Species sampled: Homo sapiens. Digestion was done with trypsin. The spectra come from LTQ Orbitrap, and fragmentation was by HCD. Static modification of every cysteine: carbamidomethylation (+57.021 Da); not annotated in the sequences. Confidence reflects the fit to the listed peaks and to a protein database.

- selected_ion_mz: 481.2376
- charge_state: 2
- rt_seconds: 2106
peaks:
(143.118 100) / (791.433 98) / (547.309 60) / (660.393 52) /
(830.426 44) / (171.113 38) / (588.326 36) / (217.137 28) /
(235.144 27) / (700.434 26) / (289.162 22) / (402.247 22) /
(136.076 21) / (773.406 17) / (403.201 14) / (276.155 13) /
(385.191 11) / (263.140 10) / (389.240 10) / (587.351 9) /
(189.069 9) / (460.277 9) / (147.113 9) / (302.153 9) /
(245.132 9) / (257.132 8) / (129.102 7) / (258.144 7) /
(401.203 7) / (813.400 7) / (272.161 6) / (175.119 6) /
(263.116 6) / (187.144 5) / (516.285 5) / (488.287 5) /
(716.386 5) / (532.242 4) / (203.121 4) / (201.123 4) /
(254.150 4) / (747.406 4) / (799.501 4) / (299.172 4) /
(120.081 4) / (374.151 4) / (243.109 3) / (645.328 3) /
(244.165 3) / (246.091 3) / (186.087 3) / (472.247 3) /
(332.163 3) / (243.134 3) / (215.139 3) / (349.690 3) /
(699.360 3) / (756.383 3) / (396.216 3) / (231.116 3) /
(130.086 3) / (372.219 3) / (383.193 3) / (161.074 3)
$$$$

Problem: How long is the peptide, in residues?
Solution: 9 residues long.

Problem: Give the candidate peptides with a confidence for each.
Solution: MGGQWLGGR
Estimated probability: 99%
Close rivals: n/a

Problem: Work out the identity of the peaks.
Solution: 830.426 [y8], 588.326 [y5], 289.162 [y3], 402.247 [y4], 773.406 [y7], 189.069 [b2], 813.400 [y8-NH3], 175.119 [y1], 716.386 [y6], 374.151 [b4], 243.109 [internal-GGQ], 246.091 [b3], 699.360 [y6-NH3], 756.383 [y7-NH3], 161.074 [a2]